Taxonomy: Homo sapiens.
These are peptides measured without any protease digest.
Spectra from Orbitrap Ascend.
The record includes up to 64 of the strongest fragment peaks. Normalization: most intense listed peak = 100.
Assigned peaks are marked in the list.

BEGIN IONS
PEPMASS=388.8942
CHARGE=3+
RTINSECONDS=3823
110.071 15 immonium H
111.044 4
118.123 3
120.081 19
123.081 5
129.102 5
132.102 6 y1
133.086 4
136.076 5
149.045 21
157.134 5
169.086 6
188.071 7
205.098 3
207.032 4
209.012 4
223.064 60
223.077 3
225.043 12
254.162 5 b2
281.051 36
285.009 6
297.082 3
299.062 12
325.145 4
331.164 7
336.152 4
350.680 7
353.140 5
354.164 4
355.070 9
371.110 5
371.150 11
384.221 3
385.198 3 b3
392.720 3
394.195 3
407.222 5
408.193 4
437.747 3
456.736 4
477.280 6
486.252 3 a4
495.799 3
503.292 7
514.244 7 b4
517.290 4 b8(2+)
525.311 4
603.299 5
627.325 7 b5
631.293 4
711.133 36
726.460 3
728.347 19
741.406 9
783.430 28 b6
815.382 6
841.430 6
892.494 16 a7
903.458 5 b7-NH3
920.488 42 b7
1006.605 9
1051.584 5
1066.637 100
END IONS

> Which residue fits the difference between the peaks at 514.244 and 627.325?
Observed 113.081, residue mass 113.084, matched to leucine or isoleucine (L/I).

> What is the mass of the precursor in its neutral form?
1163.661 Da, found by subtracting 1.00728 from the m/z and multiplying the difference by 3.

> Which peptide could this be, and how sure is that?
RPMELRHLL, 0.99

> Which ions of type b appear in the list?
b2, b3, b4, b5, b6, b7 and b8.

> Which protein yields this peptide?
Neurobeachin-like protein 2 (NBEAL2, Q6ZNJ1), residues 529 to 537.

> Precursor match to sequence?
Calculated m/z: 388.8939; error: +0.9 ppm.